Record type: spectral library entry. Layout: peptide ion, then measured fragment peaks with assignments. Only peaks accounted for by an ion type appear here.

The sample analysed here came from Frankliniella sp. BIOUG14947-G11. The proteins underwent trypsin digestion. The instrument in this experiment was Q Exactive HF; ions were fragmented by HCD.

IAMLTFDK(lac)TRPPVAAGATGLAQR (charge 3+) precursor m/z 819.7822
[120.0809, 63] (imm(F))
[157.1338, 66] (a2)
[169.1334, 101] (internal PV-CO)
[171.1125, 53] (internal VA)
[175.1190, 50] (y1)
[185.1284, 278] (b2)
[197.1283, 97] (internal PV)
[215.1399, 57] (internal LT)
[268.1659, 89] (internal PVA)
[316.1692, 231] (b3)
[604.8389, 104] (y13++)
[733.4146, 102] (y15++)
[773.4267, 49] (y8)
[833.4732, 183] (y16++)
[890.9870, 245] (y17++)
[964.5200, 492] (y18++)
[1015.0433, 999] (y19++)
[1071.5868, 456] (y20++)
[1137.1049, 262] (y21++)
[1172.6172, 129] (y22++)
Assignment confidence: fairly high

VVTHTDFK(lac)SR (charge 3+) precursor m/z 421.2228
[110.0715, 322] (imm(H))
[120.0810, 216] (imm(F))
[171.1491, 544] (a2)
[173.1284, 59] (internal VT-CO)
[175.1189, 109] (y1)
[199.1438, 62] (b2)
[201.1228, 49] (internal VT)
[211.1190, 89] (internal TH-CO)
[221.1026, 59] (internal TH-H2O)
[239.1137, 627] (internal TH)
[262.1512, 124] (y2)
[338.1829, 54] (internal VTH)
[340.1622, 103] (internal THT)
[462.2652, 116] (y3)
[472.7325, 570] (y7-H2O++)
[481.7385, 680] (y7++)
[523.2565, 494] (y8-H2O++)
[532.2610, 406] (y8++)
[572.7918, 218] (y9-H2O++)
[581.7952, 293] (y9++)
[609.3335, 367] (y4)
[724.3606, 316] (y5)
[807.3986, 115] (y6-H2O)
[825.4093, 999] (y6)
[962.4729, 123] (y7)
Assignment confidence: fairly high